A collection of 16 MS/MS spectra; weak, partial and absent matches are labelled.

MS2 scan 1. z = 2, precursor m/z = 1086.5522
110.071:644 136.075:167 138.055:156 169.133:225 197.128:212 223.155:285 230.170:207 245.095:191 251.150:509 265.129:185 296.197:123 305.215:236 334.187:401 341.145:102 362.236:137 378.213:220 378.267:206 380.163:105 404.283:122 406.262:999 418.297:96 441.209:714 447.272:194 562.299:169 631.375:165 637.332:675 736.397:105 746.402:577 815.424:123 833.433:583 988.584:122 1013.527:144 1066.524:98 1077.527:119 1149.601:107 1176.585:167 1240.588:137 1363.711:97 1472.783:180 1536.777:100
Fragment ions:
406.262 b1
441.209 y4
637.332 y6
110.071 imm. H
833.433 b5
746.402 b4
251.150 internal HL
334.187 internal PVH
223.155 internal HL-28
305.215 intact tag
169.133 internal PV-28
197.128 internal PV
378.267 a1
447.272 internal PVHL
245.095 internal PM[Oxidation]
562.299 internal PVHLD
136.075 imm. Y
1176.585 b8-64
631.375 b3
1013.527 b7-64
1240.588 b8
815.424 b5-18
296.197 internal PVV
1077.527 b7
736.397 y7
341.145 internal PQD
Shortlist:
  [TMTpro]-TPQDSPM[Oxidation]YPVVPVHLDG: 0.90
  [TMTpro]-TPQDSP[Oxidation]MYPVVPVHLDG: 0.10
The fragments leave the site open.
Residues whose order the peaks leave open: P2-Q3, P6-M7, P9-V10, P12-V13, H14-G17

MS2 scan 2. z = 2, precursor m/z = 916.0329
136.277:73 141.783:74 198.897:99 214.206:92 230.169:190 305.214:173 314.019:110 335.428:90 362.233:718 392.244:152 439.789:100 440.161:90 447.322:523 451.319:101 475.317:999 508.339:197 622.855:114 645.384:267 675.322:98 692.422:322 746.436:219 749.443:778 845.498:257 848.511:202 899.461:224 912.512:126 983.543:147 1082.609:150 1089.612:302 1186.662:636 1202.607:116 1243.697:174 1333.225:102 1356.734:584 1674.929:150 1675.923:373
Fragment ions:
475.317 b2
749.443 y5
362.233 b1
1186.662 y10
1356.734 y12
447.322 a2
692.422 y4
1089.612 y9
645.384 b4
848.511 y6
508.339 y2
1243.697 y11
305.214 intact tag
1082.609 b9
983.543 b8
912.512 b7
451.319 y1
Shortlist:
  [TMTpro]-GLP[Oxidation]GPP[Oxidation]GAVGP[Oxidation]AGK[TMTpro]: 0.75
  anything else: 0.25

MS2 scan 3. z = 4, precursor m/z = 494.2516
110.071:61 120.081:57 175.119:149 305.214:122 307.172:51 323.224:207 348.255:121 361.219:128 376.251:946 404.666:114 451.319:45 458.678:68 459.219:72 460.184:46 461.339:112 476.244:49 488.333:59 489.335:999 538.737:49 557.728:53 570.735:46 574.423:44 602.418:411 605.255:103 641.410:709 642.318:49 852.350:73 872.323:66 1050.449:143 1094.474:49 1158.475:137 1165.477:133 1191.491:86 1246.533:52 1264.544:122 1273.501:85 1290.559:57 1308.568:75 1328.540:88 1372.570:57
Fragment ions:
489.335 b2
376.251 b1
602.418 b3
175.119 y1
1158.475 y10
361.219 y3
305.214 intact tag
348.255 a1
461.339 a2
1273.501 y11
458.678 y8^2
1372.570 y12
570.735 y10-18^2
574.423 a3
Shortlist:
  [TMTpro]-AILVDLEP[Oxidation]GTMDSVR with a calcium ion in place of two protons (+37.947 Da); the site is not settled: 0.65
  [TMTpro]-AILVDLEPGTM[Oxidation]DSVR and a calcium ion in place of two protons (+37.947 Da), position not fixed by the fragments: 0.25
The fragments leave the site open.

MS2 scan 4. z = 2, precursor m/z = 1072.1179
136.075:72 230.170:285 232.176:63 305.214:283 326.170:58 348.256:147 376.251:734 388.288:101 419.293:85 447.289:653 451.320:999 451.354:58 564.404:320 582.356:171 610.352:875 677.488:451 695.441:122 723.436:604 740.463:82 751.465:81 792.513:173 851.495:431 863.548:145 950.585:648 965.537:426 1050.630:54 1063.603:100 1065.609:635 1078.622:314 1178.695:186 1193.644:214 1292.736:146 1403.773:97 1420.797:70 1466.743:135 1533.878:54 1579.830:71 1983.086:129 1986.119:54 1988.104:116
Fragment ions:
451.320 y1
610.352 b3
376.251 b1
447.289 b2
950.585 y6
1065.609 y7
723.436 b4
677.488 y3
851.495 b5
965.537 b6
564.404 y2
1078.622 b7
305.214 intact tag
1193.644 b8
1178.695 y8
792.513 y4
582.356 a3
348.256 a1
1292.736 y9
863.548 y5
1466.743 b11
695.441 a4
1063.603 parent-17^2
1403.773 y10-17
419.293 a2
136.075 imm. Y
1579.830 b12
1420.797 y10
1050.630 a7
1533.878 y11
Shortlist:
  [TMTpro]-AAYLQNLN[Deamidated]SADLLK[TMTpro]: 0.99
Source protein: Myosin-1 (Myh1, Q5SX40) | Residues whose order the peaks leave open: none

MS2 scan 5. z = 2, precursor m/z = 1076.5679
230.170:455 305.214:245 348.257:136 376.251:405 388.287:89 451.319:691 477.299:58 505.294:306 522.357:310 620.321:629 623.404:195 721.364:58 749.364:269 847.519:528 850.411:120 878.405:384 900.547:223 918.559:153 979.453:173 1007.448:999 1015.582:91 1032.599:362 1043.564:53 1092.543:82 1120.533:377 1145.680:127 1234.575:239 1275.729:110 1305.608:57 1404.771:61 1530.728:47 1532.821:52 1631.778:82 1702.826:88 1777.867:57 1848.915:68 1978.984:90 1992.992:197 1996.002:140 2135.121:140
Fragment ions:
1007.448 b6
451.319 y1
620.321 b3
847.519 y5
376.251 b1
878.405 b5
1120.533 b7
1032.599 y7
522.357 y2
505.294 b2
749.364 b4
305.214 intact tag
1234.575 b8
900.547 y6-18
623.404 y3
979.453 a6
918.559 y6
348.257 a1
1145.680 y8
850.411 a5
1015.582 y7-17
1092.543 a7
477.299 a2
721.364 a4
1305.608 b9
1532.821 y11
Shortlist:
  [TMTpro]-AEDEEEINAE[Dehydrated]LTAK[TMTpro]: 0.90
Residues whose order the peaks leave open: E10-L11

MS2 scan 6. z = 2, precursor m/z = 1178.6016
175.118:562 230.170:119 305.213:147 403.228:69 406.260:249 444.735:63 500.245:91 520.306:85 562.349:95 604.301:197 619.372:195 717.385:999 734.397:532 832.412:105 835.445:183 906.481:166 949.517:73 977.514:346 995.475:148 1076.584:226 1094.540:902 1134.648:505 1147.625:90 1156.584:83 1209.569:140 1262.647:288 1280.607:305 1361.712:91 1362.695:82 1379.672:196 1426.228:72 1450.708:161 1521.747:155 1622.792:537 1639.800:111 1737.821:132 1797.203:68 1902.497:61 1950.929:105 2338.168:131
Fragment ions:
717.385 y6
1094.540 y9
175.118 y1
1622.792 y15
734.397 b5
977.514 b8
1280.607 y11
1262.647 b11
406.260 b1
1076.584 b9
604.301 y5
1379.672 y12
619.372 b4
835.445 b6
906.481 b7
1450.708 y13
1521.747 y14
995.475 y8
305.213 intact tag
1209.569 y10
1737.821 y16
1639.800 b14
832.412 y7
1950.929 y19
1361.712 b12
500.245 y4-17
1147.625 b10
520.306 b3
949.517 a8
403.228 y3
Shortlist:
  [TMTpro]-TGGVDTAAVADVYDISNIDR: 0.99
Source protein: Creatine kinase S-type, mitochondrial (Ckmt2, Q6P8J7) | Residues whose order the peaks leave open: S16-N17, I18-D19

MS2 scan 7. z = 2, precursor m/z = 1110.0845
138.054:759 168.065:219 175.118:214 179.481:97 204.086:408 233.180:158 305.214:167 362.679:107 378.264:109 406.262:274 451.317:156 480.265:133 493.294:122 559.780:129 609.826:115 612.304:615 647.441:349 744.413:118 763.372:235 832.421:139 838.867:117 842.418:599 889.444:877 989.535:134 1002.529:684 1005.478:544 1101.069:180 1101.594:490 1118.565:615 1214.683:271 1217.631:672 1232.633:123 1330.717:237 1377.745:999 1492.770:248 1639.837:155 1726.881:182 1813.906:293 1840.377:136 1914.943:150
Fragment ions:
1377.745 y15
889.444 y11
1002.529 y12
1217.631 b8
1118.565 b7
842.418 b5
1005.478 b6
1101.594 y13
1813.906 y19
406.262 b1
1214.683 y14
1492.770 y16
1330.717 b9
175.118 y1
1726.881 y18
1101.069 parent-18^2
305.214 intact tag
1639.837 y17
832.421 y10
493.294 b2
378.264 a1
Shortlist:
  [TMTpro]-TSSFDYLVIGGGSGGLASAR: 0.99
Source protein: Glutathione reductase, mitochondrial (Gsr, P47791) | Residues whose order the peaks leave open: G11-A19

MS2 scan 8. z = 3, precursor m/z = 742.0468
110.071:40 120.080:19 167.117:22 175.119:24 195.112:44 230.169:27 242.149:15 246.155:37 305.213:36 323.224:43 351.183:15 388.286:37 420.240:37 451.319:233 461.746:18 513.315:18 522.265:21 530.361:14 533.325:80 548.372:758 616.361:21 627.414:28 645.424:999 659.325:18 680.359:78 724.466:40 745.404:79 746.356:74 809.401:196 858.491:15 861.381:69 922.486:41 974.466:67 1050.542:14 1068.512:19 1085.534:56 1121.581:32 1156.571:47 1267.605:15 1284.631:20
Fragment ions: -
Shortlist: no reliable match

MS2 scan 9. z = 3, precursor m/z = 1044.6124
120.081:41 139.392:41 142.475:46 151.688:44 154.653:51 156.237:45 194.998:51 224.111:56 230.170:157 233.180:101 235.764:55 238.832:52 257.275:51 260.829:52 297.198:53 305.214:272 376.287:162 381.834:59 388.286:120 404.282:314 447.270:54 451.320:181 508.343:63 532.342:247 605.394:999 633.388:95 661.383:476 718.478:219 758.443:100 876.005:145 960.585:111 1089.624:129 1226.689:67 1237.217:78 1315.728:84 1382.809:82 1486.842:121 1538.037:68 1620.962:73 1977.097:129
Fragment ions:
605.394 y3
661.383 b3
404.282 b1
305.214 intact tag
532.342 b2
718.478 y4
451.320 y1
376.287 a1
960.585 internal PPSFVK[TMTpro]
758.443 b4
633.388 a3
1620.962 b9
508.343 y2
120.081 imm. F
Shortlist:
  [TMTpro]-VQEPPSFVK[TMTpro]EPEPLEVLPGK[TMTpro]: 0.99
Source protein: Titin (Ttn, A2ASS6) | Residues whose order the peaks leave open: P5-K9, E10-V16

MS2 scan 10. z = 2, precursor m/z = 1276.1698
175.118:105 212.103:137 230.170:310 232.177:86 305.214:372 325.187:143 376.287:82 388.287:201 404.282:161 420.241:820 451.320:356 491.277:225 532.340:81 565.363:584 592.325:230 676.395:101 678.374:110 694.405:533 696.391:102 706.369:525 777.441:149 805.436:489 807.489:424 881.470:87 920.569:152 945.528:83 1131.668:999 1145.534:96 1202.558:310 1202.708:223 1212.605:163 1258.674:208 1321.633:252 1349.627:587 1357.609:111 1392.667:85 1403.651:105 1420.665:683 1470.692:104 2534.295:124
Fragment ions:
1131.668 y7
420.241 b1
1420.665 b12
1349.627 b11
565.363 y2
694.405 y3
706.369 b4
805.436 b5
807.489 y4
305.214 intact tag
451.320 y1
1202.558 b10
1321.633 a11
592.325 b3
491.277 b2
1202.708 y8
920.569 y5
777.441 a5
325.187 internal PNI
212.103 internal PN
678.374 a4
1403.651 b12-17
676.395 y3-18
1145.534 b9
1392.667 a12
Shortlist:
  [TMTpro]-DATNVGD[Dehydrated]EGGFAPNILENK[TMTpro]: 0.50
  [TMTpro]-DATNVGDE[Dehydrated]GGFAPNILENK[TMTpro]: 0.35
  anything else: 0.15
The fragments leave the site open.
Source protein: Alpha-enolase (Eno1, P17182)

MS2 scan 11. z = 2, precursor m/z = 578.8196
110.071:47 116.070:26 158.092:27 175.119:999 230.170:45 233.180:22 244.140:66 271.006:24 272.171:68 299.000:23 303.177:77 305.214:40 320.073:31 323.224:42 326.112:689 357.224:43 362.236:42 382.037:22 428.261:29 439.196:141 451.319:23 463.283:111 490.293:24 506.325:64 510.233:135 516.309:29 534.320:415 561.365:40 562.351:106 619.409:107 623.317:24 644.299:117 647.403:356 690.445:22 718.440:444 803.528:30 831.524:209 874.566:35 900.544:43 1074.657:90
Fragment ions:
175.119 y1
326.112 y2
718.440 b5
534.320 b3
647.403 b4
831.524 b6
439.196 y3
510.233 y4
463.283 b2
619.409 a4
506.325 a3
362.236 b1
305.214 intact tag
803.528 a6
516.309 b3-18
158.092 y1-17
623.317 y5
690.445 a5
Shortlist:
  [+304.2071]-GTAIAIC[+47.9847]R: 0.40
  anything else: 0.60

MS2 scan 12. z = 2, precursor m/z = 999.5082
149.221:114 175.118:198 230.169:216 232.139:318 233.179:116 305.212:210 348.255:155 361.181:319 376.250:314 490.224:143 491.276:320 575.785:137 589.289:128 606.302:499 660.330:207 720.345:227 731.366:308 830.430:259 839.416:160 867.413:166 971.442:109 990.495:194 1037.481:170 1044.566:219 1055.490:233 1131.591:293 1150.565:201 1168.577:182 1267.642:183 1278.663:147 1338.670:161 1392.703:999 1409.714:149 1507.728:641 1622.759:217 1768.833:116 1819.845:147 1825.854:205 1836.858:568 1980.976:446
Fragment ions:
1392.703 y13
1507.728 y14
606.302 b3
491.276 b2
361.181 y3
232.139 y2
376.250 b1
731.366 y7
1131.591 y11
830.430 y8
1055.490 b7
720.345 b4
1044.566 y10
1622.759 y15
305.212 intact tag
660.330 y6
1150.565 b8-18
175.118 y1
990.495 parent-18^2
1267.642 b9
1168.577 b8
1037.481 b7-18
867.413 b5
1338.670 b10
839.416 a5
348.255 a1
1409.714 b11
1278.663 y12
490.224 y4
589.289 y5
Shortlist:
  [TMTpro]-ADDNFSTIVAAVEEGR: 0.99
Residues whose order the peaks leave open: none

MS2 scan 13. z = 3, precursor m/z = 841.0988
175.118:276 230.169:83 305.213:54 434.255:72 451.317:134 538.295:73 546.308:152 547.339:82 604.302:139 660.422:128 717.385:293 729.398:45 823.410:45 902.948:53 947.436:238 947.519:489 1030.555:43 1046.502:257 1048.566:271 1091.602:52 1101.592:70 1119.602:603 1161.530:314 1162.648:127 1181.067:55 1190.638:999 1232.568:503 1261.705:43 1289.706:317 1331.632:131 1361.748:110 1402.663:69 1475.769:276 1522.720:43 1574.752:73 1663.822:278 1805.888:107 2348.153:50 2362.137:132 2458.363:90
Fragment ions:
1190.638 b10
1119.602 b9
1232.568 y11
947.519 b7
1289.706 b11
1161.530 y10
717.385 y6
175.118 y1
1475.769 b13
1048.566 b8
1046.502 y9
947.436 y8
604.302 y5
1331.632 y12
1162.648 a10
1574.752 y15
1101.592 b9-18
1402.663 y13
305.213 intact tag
902.948 b16^2
1091.602 a9
1261.705 a11
1030.555 b8-18
Shortlist:
  [TMTpro]-RGTGGVDTAAVADVDDISNIDR: 0.75
  anything else: 0.25

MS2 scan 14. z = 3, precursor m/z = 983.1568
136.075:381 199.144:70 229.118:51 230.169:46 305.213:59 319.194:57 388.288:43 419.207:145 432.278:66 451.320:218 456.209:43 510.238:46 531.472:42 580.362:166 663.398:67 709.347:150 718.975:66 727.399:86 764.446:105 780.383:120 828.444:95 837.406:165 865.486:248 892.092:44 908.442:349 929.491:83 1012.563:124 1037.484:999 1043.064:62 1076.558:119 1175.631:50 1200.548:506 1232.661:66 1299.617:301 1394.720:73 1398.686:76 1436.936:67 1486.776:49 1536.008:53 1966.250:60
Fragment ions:
1037.484 b7
1200.548 b8
136.075 imm. Y
908.442 b6
1299.617 b9
451.320 y1
580.362 y2
837.406 b5
709.347 b3
1012.563 y6-64
780.383 b4
1076.558 y6
764.446 y4-64
828.444 y4
727.399 y3
929.491 y5
1398.686 b10
199.144 internal VV
663.398 y3-64
1232.661 y8
305.213 intact tag
229.118 internal VE
1175.631 y7
Shortlist:
  [TMTpro]-W[Dioxidation]GEAGAEYVVESTGVFTTM[Oxidation]EK[TMTpro]: 0.85
  anything else: 0.15
Residues whose order the peaks leave open: W1-E3, E11-T13

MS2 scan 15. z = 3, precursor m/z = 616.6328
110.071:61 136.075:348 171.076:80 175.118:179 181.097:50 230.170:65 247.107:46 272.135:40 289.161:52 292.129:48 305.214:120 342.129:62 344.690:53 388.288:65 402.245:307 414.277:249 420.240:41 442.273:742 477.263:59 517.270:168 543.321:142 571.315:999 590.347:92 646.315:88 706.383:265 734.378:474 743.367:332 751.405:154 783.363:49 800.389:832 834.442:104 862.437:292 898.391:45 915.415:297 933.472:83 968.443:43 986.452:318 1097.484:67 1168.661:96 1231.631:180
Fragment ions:
571.315 b2
800.389 y7
442.273 b1
734.378 b3
136.075 imm. Y
743.367 y6
986.452 y9
402.245 y3
915.415 y8
862.437 b4
706.383 a3
414.277 a1
175.118 y1
517.270 y4
543.321 a2
305.214 intact tag
834.442 a4
646.315 y5
933.472 b5
1097.484 y10-17
342.129 internal PED
110.071 imm. H
289.161 y2
783.363 y7-17
292.129 internal YQ
898.391 y8-17
968.443 y9-18
272.135 y2-17
Shortlist:
  [TMTpro]-HEYQAN[Deamidated]GPEDLNR: 0.99
Source protein: Destrin (Dstn, Q9R0P5) | Residues whose order the peaks leave open: none

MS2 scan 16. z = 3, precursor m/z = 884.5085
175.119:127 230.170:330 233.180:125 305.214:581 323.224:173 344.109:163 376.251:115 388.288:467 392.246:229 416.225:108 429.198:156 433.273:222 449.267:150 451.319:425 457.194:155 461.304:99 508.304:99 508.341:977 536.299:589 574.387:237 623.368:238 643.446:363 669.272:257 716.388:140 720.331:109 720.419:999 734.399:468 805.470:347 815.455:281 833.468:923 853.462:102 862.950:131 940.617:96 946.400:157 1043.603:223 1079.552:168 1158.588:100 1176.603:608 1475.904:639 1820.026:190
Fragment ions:
720.419 y4
508.341 y2
833.468 b6
1475.904 b9
1176.603 y8
536.299 b3
305.214 intact tag
734.399 b5
451.319 y1
643.446 internal PIK[+304.2071]
805.470 a6
815.455 b6-18
669.272 internal PPC[+45.9877]IPN[+0.9840]
623.368 y3
392.246 b1
1043.603 b8
1079.552 y7
344.109 internal PPC[+45.9877]
457.194 internal PPC[+45.9877]I
449.267 b2
716.388 b5-18
508.304 a3
940.617 internal PTVPIK[+304.2071]
Shortlist:
  [+304.2071]-SGSPTVPIK[+304.2071]PPC[+45.9877]IPN[+0.9840]GK[+304.2071]: 0.90
Source protein: Calcium/calmodulin-dependent protein kinase type II subunit delta (Camk2d, Q6PHZ2)

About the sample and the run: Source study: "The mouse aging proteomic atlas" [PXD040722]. Taxonomy: Mus musculus. Digested with trypsin. Source instrument: Orbitrap Fusion Lumos.